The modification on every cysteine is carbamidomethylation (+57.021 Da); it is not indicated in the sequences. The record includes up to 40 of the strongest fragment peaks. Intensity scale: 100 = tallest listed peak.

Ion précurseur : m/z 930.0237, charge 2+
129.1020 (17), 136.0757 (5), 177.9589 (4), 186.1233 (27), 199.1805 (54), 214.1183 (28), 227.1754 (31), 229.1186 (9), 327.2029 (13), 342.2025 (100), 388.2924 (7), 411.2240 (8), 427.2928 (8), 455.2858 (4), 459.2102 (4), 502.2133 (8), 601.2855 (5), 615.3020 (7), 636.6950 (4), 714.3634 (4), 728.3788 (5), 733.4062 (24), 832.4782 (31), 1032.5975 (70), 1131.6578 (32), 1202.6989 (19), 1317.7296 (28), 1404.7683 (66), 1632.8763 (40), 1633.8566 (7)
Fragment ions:
y3 +LKK: 388.2924
y6 +SEE: 733.4062
y7 +V: 832.4782
y9 +TV: 1032.5975
y10 +V: 1131.6578
y11 +A: 1202.6989
y12 +D: 1317.7296
y13 +S: 1404.7683
y15 +DL: 1632.8763
b2 +II: 227.1754
b3 +D: 342.2025
b4 +L: 455.2858
b7 +SDA: 728.3788
y1-H2O: 129.1020
a2: 199.1805
a4: 427.2928
int(ID): 229.1186
int(SEEL): 459.2102
Top candidate: IIDLSDAVTVVSEELKK
Probability correct: 0.99
Modifications: none
Molecular formula: C82H143N19O29
Precursor mass error: +1.6 ppm
Backbone bonds with an ion: 10 of 16
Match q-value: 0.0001
Stretches of unproven order: T9-V10, S12-E14, L15-K17

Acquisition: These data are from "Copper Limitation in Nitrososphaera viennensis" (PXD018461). The sample was prepared from Nitrososphaera viennensis EN76. Recorded for this sample: strain: EN76; material: cells; treatment: copper limitation (TETA chelator); time: 13 days; extract: TRIzol protein extract. Protein digestion was performed with trypsin. Instrument | Q Exactive Plus. Note that fragments of known charge are reported as if singly charged.